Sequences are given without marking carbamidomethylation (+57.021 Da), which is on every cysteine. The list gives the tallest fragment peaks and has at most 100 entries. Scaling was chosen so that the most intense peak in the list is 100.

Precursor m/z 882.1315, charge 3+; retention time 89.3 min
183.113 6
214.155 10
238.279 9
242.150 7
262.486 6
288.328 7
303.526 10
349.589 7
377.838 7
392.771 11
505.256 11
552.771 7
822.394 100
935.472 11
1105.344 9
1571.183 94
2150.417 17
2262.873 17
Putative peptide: QIDLNENIISLLQNTIPGYGLCR [possible, 60%]
Labelled peaks: 505.26 y(4)+, 822.39 y(7)+, 935.47 y(8)+, 242.15 b(2)+, 214.16 a(2)+

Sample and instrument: The sample was prepared from Schistosoma mansoni. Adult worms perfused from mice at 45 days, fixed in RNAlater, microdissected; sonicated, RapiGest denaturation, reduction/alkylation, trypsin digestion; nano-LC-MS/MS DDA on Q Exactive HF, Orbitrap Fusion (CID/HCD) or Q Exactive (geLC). Recorded for this sample: material: esophageal fragment; time: adult, 45 days after mouse infection. Cleavage enzyme: trypsin.